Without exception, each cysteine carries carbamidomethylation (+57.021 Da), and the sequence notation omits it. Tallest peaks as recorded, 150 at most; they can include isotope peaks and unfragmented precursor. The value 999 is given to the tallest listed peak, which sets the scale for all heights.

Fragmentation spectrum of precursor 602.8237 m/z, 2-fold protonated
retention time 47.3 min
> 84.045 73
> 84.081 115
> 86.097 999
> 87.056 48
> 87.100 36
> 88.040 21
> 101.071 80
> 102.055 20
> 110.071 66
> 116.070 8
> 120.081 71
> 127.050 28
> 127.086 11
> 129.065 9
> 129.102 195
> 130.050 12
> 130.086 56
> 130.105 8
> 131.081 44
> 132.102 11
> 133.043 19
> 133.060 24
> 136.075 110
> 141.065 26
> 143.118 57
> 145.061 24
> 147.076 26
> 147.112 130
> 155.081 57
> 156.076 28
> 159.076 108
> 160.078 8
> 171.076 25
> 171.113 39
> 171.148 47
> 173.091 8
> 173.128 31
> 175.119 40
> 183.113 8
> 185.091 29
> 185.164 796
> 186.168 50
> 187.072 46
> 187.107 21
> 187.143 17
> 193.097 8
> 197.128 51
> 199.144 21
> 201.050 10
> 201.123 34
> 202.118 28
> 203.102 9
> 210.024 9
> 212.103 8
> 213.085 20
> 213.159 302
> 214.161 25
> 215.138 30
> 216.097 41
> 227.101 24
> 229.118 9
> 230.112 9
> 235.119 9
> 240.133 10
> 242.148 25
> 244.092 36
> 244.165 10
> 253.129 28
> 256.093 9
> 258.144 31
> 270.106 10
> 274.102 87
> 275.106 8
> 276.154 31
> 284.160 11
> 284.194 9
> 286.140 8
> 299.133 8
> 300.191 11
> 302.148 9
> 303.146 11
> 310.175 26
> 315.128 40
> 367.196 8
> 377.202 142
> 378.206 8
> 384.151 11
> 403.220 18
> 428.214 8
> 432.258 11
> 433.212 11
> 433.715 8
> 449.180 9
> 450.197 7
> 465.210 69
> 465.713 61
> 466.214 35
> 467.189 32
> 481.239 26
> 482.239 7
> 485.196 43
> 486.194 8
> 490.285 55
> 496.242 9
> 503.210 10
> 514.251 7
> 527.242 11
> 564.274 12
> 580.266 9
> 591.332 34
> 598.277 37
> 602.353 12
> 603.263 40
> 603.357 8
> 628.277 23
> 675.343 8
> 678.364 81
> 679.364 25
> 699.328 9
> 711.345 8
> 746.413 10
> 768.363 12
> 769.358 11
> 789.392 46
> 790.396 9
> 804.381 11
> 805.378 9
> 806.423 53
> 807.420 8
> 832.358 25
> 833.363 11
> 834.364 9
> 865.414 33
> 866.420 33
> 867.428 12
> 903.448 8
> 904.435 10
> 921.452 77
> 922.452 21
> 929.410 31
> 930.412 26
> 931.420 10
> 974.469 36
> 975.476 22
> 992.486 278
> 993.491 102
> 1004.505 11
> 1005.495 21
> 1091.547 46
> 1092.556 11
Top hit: IVADQSTITEK
How sure: 0.99
Mods: none
Precursor error: -1.5 ppm
Matched intensity: 66%
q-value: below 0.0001
Protein's organism: Danio rerio
Ion assignments: 84.045 E-H2O immonium, 84.081 K-NH3 immonium, 86.097 L/I immonium, 87.100 L/I immonium iso1, 88.040 D immonium, 101.071 Q immonium, 102.055 E immonium, 129.102 y1-H2O, 130.086 y1-NH3, 130.105 y1-H2O iso1, 143.118 int VA-CO, 147.112 y1, 171.113 int VA, 185.164 a2, 186.168 a2 iso1, 187.072 int AD, 187.143 int TI-CO, 197.128 int TI-H2O, 213.159 b2, 214.161 b2 iso1, 215.138 int TI, 216.097 int QS, 244.092 int DQ, 258.144 y2-H2O, 276.154 y2, 284.194 b3, 286.140 int VAD, 315.128 int ADQ, 377.202 y3, 378.206 y3 iso1, 403.220 int STIT, 490.285 y4, 591.332 y5, 678.364 y6, 679.364 y6 iso1, 789.392 y7-NH3, 790.396 y7-NH3 iso1, 806.423 y7, 807.420 y7 iso1, 921.452 y8, 922.452 y8 iso1, 974.469 y9-H2O, 975.476 y9-H2O iso1, 992.486 y9, 993.491 y9 iso1, 1091.547 y10, 1092.556 y10 iso1
Probably co-isolated: TGDPGFM[+15.9949]GNYK, 2+, precursor 601.76. Ions: 159.076 b2, 274.102 b3, 310.175 y2, 481.239 y4, 628.277 y5, 832.358 y7, 929.410 y8

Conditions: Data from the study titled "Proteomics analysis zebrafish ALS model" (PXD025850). The sample analysed here came from Danio rerio. Recorded for this sample: material: whole larvae; time: 6 days post fertilization. Proteolysis was carried out with trypsin. Mass spectrometer used: Q Exactive.